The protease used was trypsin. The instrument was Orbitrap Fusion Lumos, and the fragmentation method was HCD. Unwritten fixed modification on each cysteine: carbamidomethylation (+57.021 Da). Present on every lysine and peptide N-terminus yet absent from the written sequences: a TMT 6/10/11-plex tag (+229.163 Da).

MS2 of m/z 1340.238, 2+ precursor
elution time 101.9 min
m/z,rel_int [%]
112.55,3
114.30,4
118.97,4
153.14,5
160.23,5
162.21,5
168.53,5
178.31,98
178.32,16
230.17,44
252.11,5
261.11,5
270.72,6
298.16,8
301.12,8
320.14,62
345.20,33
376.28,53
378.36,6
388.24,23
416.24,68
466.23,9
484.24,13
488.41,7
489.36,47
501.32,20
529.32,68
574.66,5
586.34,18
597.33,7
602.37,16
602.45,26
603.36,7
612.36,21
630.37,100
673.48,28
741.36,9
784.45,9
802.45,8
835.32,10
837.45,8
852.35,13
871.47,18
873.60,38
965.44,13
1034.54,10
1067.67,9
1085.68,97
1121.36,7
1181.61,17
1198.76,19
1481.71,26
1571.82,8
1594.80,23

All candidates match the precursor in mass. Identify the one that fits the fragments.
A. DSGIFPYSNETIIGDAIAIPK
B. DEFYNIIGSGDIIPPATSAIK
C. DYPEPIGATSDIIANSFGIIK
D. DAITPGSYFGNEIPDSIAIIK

The answer is DAITPGSYFGNEIPDSIAIIK, option D. b and y ions matched: 2 for A, 4 for B, 4 for C and 17 for D.

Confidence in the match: confident
Fragment annotation: y1 (376.28); y2 (489.36); y3 (602.45); y4 (673.48); y6 (873.60); y8 (1085.68); y9 (1198.76); b1 (345.20); b2 (416.24); b3 (529.32); b4 (630.37); b6 (784.45); b7 (871.47); b8 (1034.54); b9 (1181.61); b12 (1481.71); b13 (1594.80); y8-H2O (1067.67); b4-H2O (612.36); a2 (388.24); a3 (501.32); a4 (602.37); int(GNE) (301.12); int(PDSIA) (484.24); int(PDSIAI) (597.33); tag ion (230.17)